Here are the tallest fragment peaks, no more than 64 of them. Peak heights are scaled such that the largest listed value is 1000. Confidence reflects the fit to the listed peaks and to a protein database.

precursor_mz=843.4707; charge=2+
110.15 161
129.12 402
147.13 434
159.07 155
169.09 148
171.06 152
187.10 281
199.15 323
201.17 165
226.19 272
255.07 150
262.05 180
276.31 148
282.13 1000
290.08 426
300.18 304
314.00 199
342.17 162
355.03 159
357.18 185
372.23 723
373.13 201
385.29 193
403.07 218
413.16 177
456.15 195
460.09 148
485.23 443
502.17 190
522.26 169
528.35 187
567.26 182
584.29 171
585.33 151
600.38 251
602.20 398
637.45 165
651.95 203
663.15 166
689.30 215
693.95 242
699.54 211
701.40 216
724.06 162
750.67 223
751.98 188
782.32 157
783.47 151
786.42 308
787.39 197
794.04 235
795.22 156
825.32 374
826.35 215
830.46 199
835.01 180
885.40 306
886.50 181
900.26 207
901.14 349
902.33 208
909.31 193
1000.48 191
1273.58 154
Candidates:
1) VSLLDGTDVSVDLPKK: 0.99
Modified residues: none | Error: +1.3 ppm | Share of listed intensity explained: 50% | Bond coverage: 14 of 15 | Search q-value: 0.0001 | Taxon: Mus musculus
Fragment matches:
y1-H2O	129.12
y1	147.13
a2	159.07
b2-H2O	169.09
b2	187.10
b3-H2O	282.13
b3	300.18
y3	372.23
y3 M+1	373.13
a4	385.29
b4	413.16
y4	485.23
b5	528.35
b6-H2O	567.26
b6	585.33
y5	600.38
y12++	637.45
y13++	693.95
y6	699.54
y14++	750.67
y7	786.42
y7 M+1	787.39
y15++	794.04
y8	885.40
y8 M+1	886.50
y9	1000.48
y12	1273.58

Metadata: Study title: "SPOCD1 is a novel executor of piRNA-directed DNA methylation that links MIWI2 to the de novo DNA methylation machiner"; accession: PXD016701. Source species: Mus musculus. The study asks how the piRNA-guided protein MIWI2 directs de novo DNA methylation of young transposable elements in male foetal germ cells. Anti-HA affinity purifications from foetal testes of mice carrying HA-tagged SPOCD1 were compared with the same purification from wild-type testes to find SPOCD1-associated proteins, with lysates treated with benzonase. Sample details: material: foetal testis; time: embryonic day 16.5; genotype: Spocd1 HA-tagged (Spocd1HA/+); treatment: benzonase; extract: anti-HA immunoprecipitation. Digestion enzyme: trypsin. The fragmentation method was HCD, and the measurements were made on Orbitrap Fusion Lumos. MS2 resolution: low (0.5 m/z tolerance).